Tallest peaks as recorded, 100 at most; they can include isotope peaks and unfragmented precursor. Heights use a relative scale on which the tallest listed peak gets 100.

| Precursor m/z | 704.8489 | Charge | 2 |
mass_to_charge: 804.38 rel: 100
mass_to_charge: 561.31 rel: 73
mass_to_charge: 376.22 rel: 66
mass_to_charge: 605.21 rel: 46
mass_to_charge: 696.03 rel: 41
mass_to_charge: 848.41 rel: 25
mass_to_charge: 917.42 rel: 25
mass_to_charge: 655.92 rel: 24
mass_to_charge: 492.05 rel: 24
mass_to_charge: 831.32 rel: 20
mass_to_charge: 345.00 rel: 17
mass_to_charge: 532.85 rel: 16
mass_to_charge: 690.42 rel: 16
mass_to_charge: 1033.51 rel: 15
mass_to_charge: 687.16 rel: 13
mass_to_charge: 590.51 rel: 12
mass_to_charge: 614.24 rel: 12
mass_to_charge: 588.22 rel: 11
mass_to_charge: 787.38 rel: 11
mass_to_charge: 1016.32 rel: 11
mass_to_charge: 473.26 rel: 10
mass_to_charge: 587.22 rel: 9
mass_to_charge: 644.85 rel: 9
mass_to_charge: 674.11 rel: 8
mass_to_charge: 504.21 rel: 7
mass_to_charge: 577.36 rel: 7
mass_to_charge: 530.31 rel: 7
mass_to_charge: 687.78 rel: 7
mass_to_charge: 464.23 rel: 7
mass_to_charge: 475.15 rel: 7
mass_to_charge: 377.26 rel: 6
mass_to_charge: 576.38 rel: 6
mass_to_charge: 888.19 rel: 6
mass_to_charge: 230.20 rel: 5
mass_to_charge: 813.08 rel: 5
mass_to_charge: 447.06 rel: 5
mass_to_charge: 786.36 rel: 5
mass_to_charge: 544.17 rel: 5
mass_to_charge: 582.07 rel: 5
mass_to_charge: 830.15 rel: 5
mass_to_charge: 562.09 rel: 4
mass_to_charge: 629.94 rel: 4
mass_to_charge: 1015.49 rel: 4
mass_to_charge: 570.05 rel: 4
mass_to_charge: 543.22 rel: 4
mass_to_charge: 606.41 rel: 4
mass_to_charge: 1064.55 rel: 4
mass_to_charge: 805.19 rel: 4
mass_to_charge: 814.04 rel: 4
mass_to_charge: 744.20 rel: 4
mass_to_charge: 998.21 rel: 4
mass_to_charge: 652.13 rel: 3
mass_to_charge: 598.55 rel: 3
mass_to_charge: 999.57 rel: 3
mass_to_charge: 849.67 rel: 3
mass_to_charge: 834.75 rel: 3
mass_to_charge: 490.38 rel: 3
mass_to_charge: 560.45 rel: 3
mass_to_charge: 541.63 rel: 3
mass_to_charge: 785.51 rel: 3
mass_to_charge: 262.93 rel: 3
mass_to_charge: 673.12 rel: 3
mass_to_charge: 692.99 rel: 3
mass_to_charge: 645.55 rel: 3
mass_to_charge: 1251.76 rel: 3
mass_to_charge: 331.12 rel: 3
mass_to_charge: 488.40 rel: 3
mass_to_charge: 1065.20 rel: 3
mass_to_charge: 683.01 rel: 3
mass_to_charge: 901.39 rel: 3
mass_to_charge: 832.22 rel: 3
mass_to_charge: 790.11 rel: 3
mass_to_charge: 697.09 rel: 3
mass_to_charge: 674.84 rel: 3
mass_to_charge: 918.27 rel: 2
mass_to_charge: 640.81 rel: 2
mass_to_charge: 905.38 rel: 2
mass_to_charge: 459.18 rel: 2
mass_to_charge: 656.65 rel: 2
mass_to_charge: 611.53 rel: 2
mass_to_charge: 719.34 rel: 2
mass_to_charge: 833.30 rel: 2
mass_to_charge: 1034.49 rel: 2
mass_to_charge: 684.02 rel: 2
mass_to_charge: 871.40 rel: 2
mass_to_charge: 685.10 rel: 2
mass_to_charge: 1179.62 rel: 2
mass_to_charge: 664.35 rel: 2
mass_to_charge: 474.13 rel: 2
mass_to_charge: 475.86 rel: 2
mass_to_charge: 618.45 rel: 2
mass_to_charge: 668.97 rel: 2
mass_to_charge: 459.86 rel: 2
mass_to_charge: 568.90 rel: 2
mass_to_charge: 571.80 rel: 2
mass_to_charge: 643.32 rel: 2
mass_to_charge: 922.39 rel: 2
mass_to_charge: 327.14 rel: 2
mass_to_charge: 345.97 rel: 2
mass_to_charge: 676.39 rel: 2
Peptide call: DNDFINEGQK[TMT6plex] (very likely)
Mods: a TMT 6/10/11-plex tag on K10
Molecular formula: C57[13C]4H94N15[15N]O22
Mass error: -0.0 ppm
Bond coverage: 8 of 9
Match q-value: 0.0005
Fragment annotation: 230.20 b(2), 345.00 b(3), 376.22 y(1), 377.26 y(1) isotope, 464.23 a(4), 475.15 b(4)-NH3, 492.05 b(4), 504.21 y(2), 532.85 y(7)++, 561.31 y(3), 587.22 b(5)-H2O, 588.22 b(5)-NH3, 590.51 y(8)++, 605.21 b(5), 690.42 y(4), 696.03 prec-H2O++, 719.34 b(6), 786.36 y(5)-H2O, 787.38 y(5)-NH3, 804.38 y(5), 805.19 y(5) isotope, 831.32 b(7)-NH3, 832.22 b(7)-NH3 isotope, 848.41 b(7), 888.19 b(8)-NH3, 905.38 b(8), 917.42 y(6), 918.27 y(6) isotope, 1015.49 b(9)-H2O, 1016.32 b(9)-NH3, 1033.51 b(9), 1034.49 b(9) isotope, 1064.55 y(7), 1179.62 y(8)

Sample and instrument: Species in the dataset: Homo sapiens and Mus musculus. The sample: material: sorted blood reticulocytes; method: TMT multiplexed, SPS-MS3 with FAIMS; fraction: BPRP fraction 04. The sample was digested using trypsin. Acquired with CID fragmentation. Low-resolution MS/MS; allow 0.5 m/z on fragment masses.